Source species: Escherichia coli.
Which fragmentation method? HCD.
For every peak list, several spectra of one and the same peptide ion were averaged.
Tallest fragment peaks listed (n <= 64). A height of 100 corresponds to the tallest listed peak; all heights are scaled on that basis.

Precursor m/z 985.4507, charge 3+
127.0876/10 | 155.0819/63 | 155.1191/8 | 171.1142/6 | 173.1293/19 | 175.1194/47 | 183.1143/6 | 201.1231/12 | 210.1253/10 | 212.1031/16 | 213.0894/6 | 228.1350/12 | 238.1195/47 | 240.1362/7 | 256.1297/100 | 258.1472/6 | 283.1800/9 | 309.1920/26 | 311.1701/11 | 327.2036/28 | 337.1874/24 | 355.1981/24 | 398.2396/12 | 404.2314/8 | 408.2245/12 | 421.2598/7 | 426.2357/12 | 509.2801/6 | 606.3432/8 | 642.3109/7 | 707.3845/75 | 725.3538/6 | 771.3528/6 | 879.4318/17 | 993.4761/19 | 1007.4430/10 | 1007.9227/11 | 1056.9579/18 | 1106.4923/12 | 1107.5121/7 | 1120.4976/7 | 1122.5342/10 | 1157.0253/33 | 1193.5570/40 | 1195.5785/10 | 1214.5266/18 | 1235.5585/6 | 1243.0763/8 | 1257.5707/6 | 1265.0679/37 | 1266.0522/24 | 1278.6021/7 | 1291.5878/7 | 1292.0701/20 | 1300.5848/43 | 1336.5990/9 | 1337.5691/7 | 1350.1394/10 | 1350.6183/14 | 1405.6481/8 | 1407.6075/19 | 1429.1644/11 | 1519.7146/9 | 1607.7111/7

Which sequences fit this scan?
PGTVATDTVVNTGAEGGPDAENGDTGQFVR + a sodium ion in place of a proton (+21.982 Da) (site open) [0.99]

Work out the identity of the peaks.
256.13: b3
707.38: y6
155.08: b2
238.12: b3-18
175.12: y1
1300.58: y26^2
1265.07: y25^2
1157.03: y23^2
327.20: a4
355.20: b4
337.19: b4-18
1292.07: y26-17^2
173.13: int(TV-28)
993.48: y9
1214.53: y24^2
1056.96: y21^2
879.43: y8
212.10: int(GGP)
201.12: int(TV)
1106.49: y22^2
398.24: a5
426.24: b5
408.22: b5-18
228.14: a3
1429.16: y29^2
127.09: a2
1007.44: y20^2
1350.14: y27^2
1195.58: b13-18
404.23: y3-17
606.34: y5
1291.59: y26-18^2
240.14: int(GTV-18)
642.31: b7
421.26: y3
171.11: int(VA)
183.11: int(TV-18)
509.28: b6-18
213.09: int(PD)
258.15: int(GTV)
725.35: b8-18

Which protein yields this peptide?
Antigen 43 (flu, P39180), residues 179 to 208.

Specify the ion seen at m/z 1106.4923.
The annotation at m/z 1106.4923 is y22^2, which stands for the last 22 residues (VVNTGAEGGPDAENGDTGQFVR), charge 2+.

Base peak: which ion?
m/z 256.1297 is b3: the first 3 residues (PGT), charge 1+.

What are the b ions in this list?
b2, b3, b4, b5 and b7.